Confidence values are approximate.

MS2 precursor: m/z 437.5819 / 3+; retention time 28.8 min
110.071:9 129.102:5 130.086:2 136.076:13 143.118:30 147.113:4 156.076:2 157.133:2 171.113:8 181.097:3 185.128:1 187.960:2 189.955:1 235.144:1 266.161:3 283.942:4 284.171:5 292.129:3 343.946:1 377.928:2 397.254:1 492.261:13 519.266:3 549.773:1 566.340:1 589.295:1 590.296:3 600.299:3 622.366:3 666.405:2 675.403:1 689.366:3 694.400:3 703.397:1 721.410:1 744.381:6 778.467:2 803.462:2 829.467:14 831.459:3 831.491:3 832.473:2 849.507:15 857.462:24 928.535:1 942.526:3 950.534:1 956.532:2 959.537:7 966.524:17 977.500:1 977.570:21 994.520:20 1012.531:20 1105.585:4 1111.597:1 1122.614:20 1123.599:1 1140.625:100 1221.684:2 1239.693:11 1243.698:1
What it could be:
  AVYQARPQLHK - confident, 99%
PTMs: none
Explained intensity: 55%
Bond coverage: 9 of 10
Protein's organism: Homo sapiens
Observed mass: 1309.724 Da
Fragment assignments:
110.071 9 imm. H
129.102 5 y1-H2O
130.086 2 y1-NH3
136.076 13 imm. Y
143.118 30 a2
147.113 4 y1
156.076 2 none
157.133 2 none
171.113 8 b2
181.097 3 none
185.128 1 none
187.960 2 none
189.955 1 none
235.144 1 none
266.161 3 y2-H2O
283.942 4 none
284.171 5 y2
292.129 3 internal-YQ
343.946 1 none
377.928 2 none
397.254 1 y3
492.261 13 none
519.266 3 internal-YQAR
549.773 1 none
566.340 1 none
589.295 1 none
590.296 3 none
600.299 3 none
622.366 3 y5
666.405 2 none
675.403 1 none
689.366 3 b6
694.400 3 none
703.397 1 none
721.410 1 none
744.381 6 none
778.467 2 y6
803.462 2 none
829.467 14 none
831.459 3 none
831.491 3 none
832.473 2 y7-NH3
849.507 15 y7
857.462 24 none
928.535 1 none
942.526 3 none
950.534 1 none
956.532 2 none
959.537 7 none
966.524 17 none
977.500 1 none
977.570 21 y8
994.520 20 none
1012.531 20 none
1105.585 4 none
1111.597 1 none
1122.614 20 none
1123.599 1 y9-NH3
1140.625 100 y9
1221.684 2 none
1239.693 11 y10
1243.698 1 none

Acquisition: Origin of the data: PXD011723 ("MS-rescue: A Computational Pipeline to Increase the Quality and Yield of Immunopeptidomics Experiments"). Origin (species): Homo sapiens. Was there a digestion step? No, the peptides were measured without protease treatment. Spectra from Orbitrap Fusion Lumos.